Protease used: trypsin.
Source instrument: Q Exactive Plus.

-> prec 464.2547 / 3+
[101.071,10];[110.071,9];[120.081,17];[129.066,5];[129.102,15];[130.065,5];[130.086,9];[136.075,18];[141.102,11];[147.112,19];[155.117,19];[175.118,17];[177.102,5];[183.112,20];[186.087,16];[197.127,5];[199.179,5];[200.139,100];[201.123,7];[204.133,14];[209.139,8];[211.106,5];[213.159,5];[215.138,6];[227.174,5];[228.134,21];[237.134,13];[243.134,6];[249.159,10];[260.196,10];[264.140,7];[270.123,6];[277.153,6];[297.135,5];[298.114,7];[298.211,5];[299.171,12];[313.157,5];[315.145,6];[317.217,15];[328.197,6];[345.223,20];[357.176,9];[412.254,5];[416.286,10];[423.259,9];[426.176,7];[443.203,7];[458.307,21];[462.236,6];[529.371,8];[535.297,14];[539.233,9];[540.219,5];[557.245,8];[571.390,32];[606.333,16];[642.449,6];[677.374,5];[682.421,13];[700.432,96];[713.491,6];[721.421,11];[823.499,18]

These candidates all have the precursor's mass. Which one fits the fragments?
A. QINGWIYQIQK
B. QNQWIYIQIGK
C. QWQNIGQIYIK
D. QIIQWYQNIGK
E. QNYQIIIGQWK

Option C, QWQNIGQIYIK.

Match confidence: 99%
Assignments: 101.071 a1; 129.102 y1-H2O; 130.086 y1-NH3; 136.075 imm Y; 147.112 y1; 260.196 y2; 297.135 b2-H2O; 298.114 b2-NH3; 315.145 b2; 423.259 y3; 426.176 b3-NH3; 443.203 b3; 539.233 b4-H2O; 540.219 b4-NH3; 557.245 b4; 721.421 y6